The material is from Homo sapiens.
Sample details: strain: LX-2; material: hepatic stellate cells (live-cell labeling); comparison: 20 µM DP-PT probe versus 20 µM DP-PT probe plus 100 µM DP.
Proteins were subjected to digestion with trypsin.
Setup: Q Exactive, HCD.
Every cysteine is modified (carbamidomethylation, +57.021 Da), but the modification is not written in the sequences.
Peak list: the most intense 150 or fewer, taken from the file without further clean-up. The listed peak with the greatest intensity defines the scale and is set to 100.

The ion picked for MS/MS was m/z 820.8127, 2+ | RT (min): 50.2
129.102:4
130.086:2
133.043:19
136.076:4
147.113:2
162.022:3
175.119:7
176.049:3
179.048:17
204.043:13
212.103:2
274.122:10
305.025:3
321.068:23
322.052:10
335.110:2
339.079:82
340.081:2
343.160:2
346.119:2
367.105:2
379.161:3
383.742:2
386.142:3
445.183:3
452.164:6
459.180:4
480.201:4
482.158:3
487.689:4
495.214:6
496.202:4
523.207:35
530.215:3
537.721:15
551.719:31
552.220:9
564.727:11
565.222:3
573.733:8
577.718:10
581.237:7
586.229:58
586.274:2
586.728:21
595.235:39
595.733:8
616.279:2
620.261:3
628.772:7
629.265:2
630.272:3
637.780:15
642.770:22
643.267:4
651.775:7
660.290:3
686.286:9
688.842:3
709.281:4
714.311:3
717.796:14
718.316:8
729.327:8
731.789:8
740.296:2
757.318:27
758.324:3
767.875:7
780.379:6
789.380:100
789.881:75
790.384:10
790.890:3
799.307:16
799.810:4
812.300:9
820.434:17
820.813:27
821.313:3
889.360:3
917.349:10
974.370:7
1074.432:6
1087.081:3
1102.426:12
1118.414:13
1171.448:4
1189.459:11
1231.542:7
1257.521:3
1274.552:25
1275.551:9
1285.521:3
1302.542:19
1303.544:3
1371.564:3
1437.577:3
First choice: [Carbamyl]-CYRPHCGQSLCC, probable
Formula: C63H97N23O21S4
Precursor mass error: -0.2 ppm
Matched intensity: 59%
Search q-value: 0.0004
Fragment annotation: 179.048 y1; 339.079 y2; 452.164 y3; 1118.414 y9; 1437.577 y11; 204.043 b1; 367.105 b2; 523.207 b3; 620.261 b4; 757.318 b5; 917.349 b6; 459.180 b6^2; 974.370 b7; 487.689 b7^2; 1102.426 b8; 551.719 b8^2; 1189.459 b9; 595.235 b9^2; 1302.542 b10; 651.775 b10^2; 731.789 b11^2; 321.068 y2-18; 740.296 b5-17; 1171.448 b9-18; 586.229 b9-18^2; 1285.521 b10-17; 642.770 b10-18^2; 176.049 a1; 495.214 a3; 729.327 a5; 889.360 a6; 1074.432 a8; 1274.552 a10; 812.300 precursor-17^2; 820.813 precursor^2; 274.122 int(LC); 346.119 int(CGQ); 133.043 immonium C(cam); 136.076 immonium Y; 340.081 y2 13C; 552.220 b8^2 13C; 586.728 b9-18^2 13C; 595.733 b9^2 13C; 643.267 b10-18^2 13C; 758.324 b5 13C; 821.313 precursor^2 13C; 1275.551 a10 13C; 1303.544 b10 13C